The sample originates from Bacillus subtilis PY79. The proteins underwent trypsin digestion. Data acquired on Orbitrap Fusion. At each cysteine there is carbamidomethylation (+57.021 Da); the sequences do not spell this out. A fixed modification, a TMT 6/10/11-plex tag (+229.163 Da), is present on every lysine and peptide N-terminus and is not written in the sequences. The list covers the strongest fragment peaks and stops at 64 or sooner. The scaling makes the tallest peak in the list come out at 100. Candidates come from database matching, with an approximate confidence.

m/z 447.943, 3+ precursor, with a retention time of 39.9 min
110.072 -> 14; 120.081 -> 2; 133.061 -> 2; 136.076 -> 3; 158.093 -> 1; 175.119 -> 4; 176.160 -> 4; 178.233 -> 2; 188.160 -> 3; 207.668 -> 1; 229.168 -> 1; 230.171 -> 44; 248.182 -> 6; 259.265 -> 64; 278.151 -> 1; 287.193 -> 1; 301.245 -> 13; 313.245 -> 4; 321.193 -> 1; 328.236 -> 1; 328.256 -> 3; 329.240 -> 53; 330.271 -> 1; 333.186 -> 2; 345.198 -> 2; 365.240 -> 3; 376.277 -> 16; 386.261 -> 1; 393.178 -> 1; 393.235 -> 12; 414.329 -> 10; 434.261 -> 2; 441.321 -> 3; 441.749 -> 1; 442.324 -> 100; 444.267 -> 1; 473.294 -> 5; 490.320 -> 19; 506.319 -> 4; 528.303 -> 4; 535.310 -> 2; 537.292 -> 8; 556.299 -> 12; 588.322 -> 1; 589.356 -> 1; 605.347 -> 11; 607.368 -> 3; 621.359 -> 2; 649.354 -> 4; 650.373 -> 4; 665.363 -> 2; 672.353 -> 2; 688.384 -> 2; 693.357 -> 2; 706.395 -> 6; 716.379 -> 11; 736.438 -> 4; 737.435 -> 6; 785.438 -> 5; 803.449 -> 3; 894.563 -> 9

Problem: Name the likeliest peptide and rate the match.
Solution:
  VIPPTDNK	0.99

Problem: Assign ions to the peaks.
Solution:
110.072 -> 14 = ?; 120.081 -> 2 = ?; 133.061 -> 2 = ?; 136.076 -> 3 = ?; 158.093 -> 1 = ?; 175.119 -> 4 = ?; 176.160 -> 4 = ?; 178.233 -> 2 = ?; 188.160 -> 3 = ?; 207.668 -> 1 = ?; 229.168 -> 1 = ?; 230.171 -> 44 = intact tag; 248.182 -> 6 = ?; 259.265 -> 64 = ?; 278.151 -> 1 = ?; 287.193 -> 1 = ?; 301.245 -> 13 = a1; 313.245 -> 4 = ?; 321.193 -> 1 = ?; 328.236 -> 1 = ?; 328.256 -> 3 = ?; 329.240 -> 53 = b1; 330.271 -> 1 = ?; 333.186 -> 2 = ?; 345.198 -> 2 = ?; 365.240 -> 3 = ?; 376.277 -> 16 = y1; 386.261 -> 1 = ?; 393.178 -> 1 = ?; 393.235 -> 12 = ?; 414.329 -> 10 = a2; 434.261 -> 2 = ?; 441.321 -> 3 = ?; 441.749 -> 1 = y6-H2O^2; 442.324 -> 100 = b2; 444.267 -> 1 = ?; 473.294 -> 5 = y2-NH3; 490.320 -> 19 = y2; 506.319 -> 4 = ?; 528.303 -> 4 = ?; 535.310 -> 2 = ?; 537.292 -> 8 = ?; 556.299 -> 12 = ?; 588.322 -> 1 = y3-NH3; 589.356 -> 1 = ?; 605.347 -> 11 = y3; 607.368 -> 3 = ?; 621.359 -> 2 = ?; 649.354 -> 4 = ?; 650.373 -> 4 = ?; 665.363 -> 2 = ?; 672.353 -> 2 = ?; 688.384 -> 2 = y4-H2O; 693.357 -> 2 = ?; 706.395 -> 6 = y4; 716.379 -> 11 = ?; 736.438 -> 4 = ?; 737.435 -> 6 = ?; 785.438 -> 5 = y5-H2O; 803.449 -> 3 = y5; 894.563 -> 9 = ?

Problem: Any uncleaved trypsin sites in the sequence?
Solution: Missed cleavages: none.

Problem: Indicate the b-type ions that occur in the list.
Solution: b1 and b2.

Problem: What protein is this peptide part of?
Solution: Iron-sulfur cluster assembly protein SufB (sufB, O32162), residues 164 to 171.

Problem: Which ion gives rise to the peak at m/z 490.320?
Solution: Identity of m/z 490.320: y2 - the last 2 residues (NK), charge 1+.